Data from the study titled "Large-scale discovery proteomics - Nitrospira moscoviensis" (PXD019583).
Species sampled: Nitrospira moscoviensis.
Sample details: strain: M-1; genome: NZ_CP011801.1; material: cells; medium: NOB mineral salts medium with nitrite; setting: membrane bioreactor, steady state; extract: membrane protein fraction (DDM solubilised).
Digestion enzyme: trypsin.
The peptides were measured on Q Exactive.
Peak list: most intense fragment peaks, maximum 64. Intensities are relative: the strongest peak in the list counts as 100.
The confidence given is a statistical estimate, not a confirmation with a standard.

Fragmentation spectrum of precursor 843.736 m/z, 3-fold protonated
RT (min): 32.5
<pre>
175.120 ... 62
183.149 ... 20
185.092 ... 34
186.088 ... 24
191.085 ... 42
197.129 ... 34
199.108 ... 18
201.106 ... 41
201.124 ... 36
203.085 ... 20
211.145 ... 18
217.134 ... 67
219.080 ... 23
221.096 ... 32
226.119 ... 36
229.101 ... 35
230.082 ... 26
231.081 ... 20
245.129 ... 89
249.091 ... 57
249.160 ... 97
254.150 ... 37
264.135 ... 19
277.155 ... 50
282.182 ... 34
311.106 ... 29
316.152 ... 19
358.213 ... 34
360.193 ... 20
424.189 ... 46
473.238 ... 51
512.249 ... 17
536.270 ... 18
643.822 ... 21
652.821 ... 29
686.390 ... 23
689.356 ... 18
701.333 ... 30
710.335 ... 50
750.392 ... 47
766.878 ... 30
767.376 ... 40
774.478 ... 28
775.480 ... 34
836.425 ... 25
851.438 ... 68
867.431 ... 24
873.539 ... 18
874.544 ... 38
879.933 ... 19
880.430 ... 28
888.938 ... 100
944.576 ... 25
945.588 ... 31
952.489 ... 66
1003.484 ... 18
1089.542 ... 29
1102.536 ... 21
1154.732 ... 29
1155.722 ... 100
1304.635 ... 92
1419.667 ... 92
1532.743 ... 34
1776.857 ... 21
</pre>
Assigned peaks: 175.120 [y1 +R]; 750.392 [y7]; 851.438 [y8 +T]; 952.489 [y9 +T]; 1089.542 [y10 +H]; 1304.635 [y13 +GGT]; 652.821 [y13 2+]; 1419.667 [y14 +N[+0.9840]]; 710.335 [y14 2+]; 1532.743 [y15 +L]; 766.878 [y15 2+]; 1776.857 [y17 +PF]; 888.938 [y17 2+]; 277.155 [b2 +LY]; 424.189 [b3 +M[+15.9949]]; 536.270 [y10-H2O 2+]; 643.822 [y13-H2O 2+]; 701.333 [y14-H2O 2+]; 879.933 [y17-H2O 2+]; 880.430 [y17-NH3 2+]; 360.193 [b3-CH4SO]; 249.160 [a2]; 199.108 [internal TP]; 201.106 [internal PM-CO]; 217.134 [internal PF-CO]; 221.096 [internal M[+15.9949]T-CO]; 229.101 [internal PM]; 231.081 [internal M[+15.9949]T-H2O]; 245.129 [internal PF]; 249.091 [internal M[+15.9949]T]; 311.106 [internal YM[+15.9949]]; 358.213 [internal PFL]; 473.238 [internal PFLN[+0.9840]]; 767.376 [y15 2+ iso1]
Likeliest peptide: LYM[+15.9949]TPMPFLN[+0.9840]GGTHTTGSGLNFR
Confidence: high
Lower-ranked matches: LYMTPM[+15.9949]PFLN[+0.9840]GGTHTTGSGLNFR (very low)
Same sequence; the site is what is uncertain.
PTMs: oxidation on M3 and deamidation on N10
Molecular formula: C112H169N29O34S2
Monoisotopic mass: 2528.1828 Da
Share of listed intensity explained: 64%
From protein: Plastocyanin-like domain-containing protein (NITMOv2_3660, A0A0K2GHG0)
Position in protein: 1050-1072
Taxon: Nitrospira moscoviensis
Neutral mass: 2528.186 Da
Order taken from the database: L1-Y2, T4-M6, P7-F8, G11-T13, G17-F22